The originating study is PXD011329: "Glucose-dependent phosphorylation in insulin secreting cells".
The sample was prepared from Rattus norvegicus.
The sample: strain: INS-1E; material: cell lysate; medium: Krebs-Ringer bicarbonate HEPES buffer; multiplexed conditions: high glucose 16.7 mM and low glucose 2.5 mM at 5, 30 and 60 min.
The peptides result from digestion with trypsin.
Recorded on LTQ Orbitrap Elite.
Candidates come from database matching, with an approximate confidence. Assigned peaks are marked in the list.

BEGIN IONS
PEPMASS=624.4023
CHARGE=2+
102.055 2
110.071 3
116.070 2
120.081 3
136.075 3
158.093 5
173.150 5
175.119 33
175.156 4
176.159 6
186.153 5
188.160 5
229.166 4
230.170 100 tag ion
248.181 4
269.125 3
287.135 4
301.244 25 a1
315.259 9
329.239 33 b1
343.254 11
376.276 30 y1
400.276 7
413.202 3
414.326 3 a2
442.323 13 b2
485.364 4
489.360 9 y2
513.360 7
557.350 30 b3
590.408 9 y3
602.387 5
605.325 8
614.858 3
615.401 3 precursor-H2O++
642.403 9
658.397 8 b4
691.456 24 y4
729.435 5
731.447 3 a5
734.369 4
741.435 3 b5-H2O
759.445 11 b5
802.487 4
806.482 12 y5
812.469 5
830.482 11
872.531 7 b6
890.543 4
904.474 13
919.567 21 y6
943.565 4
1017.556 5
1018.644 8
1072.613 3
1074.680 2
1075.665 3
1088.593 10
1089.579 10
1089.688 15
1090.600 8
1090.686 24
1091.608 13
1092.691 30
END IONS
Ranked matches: {"[TMT6plex]-VLDTTLK[TMT6plex]": "very strong"}
Explained intensity: 50%; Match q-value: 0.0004; Taxon: Rattus norvegicus; Measured neutral mass: 1246.790 Da; Stretches of unproven order: none